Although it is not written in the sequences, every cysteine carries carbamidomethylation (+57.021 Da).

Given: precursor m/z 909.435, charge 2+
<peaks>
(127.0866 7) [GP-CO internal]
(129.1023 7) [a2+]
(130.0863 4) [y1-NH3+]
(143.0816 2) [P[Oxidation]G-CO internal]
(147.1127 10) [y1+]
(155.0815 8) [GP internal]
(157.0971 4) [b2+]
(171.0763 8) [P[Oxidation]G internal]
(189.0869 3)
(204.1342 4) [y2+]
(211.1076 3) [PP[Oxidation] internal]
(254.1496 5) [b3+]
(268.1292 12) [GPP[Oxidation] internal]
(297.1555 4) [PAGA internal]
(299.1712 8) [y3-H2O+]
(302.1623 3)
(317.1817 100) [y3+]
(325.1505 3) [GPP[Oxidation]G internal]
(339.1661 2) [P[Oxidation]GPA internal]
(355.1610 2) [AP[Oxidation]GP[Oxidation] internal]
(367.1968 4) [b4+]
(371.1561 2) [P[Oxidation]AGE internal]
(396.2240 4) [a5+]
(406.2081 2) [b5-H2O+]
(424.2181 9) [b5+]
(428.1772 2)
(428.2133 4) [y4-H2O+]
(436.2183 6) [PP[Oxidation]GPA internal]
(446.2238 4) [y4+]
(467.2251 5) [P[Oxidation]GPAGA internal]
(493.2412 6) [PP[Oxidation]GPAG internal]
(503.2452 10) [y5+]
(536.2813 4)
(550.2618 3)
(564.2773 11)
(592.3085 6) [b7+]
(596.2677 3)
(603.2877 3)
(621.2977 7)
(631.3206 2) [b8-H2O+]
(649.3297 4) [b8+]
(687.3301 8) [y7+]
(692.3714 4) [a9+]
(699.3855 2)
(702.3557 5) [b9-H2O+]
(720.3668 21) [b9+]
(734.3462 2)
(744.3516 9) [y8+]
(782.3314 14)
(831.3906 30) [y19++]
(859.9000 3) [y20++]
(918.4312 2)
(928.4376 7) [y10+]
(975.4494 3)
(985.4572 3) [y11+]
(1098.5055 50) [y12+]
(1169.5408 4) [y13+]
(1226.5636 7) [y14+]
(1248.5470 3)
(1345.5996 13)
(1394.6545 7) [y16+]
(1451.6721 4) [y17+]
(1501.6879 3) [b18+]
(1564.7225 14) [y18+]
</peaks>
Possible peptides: {"VGPP[Oxidation]GPAGAP[Oxidation]GP[Oxidation]AGP[Oxidation]AGEP[Oxidation]GK": 0.75}
Measured neutral mass: 1816.855 Da

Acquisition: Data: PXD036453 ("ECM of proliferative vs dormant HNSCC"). The study's record names Homo sapiens and Mus musculus. Experimental condition: strain: HEp3; material: tumor xenograft; health: head and neck squamous cell carcinoma; tumor state: proliferative; extract: decellularized ECM-enriched insoluble fraction. Protease for the digest: trypsin. Spectra from LTQ Orbitrap Velos.